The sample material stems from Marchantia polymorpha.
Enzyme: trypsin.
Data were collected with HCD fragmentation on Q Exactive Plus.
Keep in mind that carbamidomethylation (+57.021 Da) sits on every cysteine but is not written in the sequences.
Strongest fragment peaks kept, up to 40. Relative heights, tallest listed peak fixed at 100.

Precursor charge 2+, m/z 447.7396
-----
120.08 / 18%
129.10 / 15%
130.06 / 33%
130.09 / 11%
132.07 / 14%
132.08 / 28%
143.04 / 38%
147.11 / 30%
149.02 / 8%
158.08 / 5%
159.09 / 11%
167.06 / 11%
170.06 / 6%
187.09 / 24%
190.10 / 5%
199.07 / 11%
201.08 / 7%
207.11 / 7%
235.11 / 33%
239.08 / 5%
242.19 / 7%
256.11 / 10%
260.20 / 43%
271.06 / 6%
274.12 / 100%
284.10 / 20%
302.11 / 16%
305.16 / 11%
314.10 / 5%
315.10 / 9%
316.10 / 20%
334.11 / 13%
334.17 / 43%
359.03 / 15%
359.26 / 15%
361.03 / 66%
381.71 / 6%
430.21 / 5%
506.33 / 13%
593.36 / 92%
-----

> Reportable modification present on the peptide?
Nope.

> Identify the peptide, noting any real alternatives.
DWSFVLK
How sure: almost certain

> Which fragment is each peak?
imm. F 120.08; y1-H2O 129.10; y1-NH3 130.09; y1 147.11; imm. W 159.09; internal SF-CO 207.11; internal SF 235.11; y2-H2O 242.19; y2 260.20; a2 274.12; b2-H2O 284.10; b2 302.11; internal SFV 334.17; y3 359.26; y6-NH3++ 381.71; y4 506.33; y5 593.36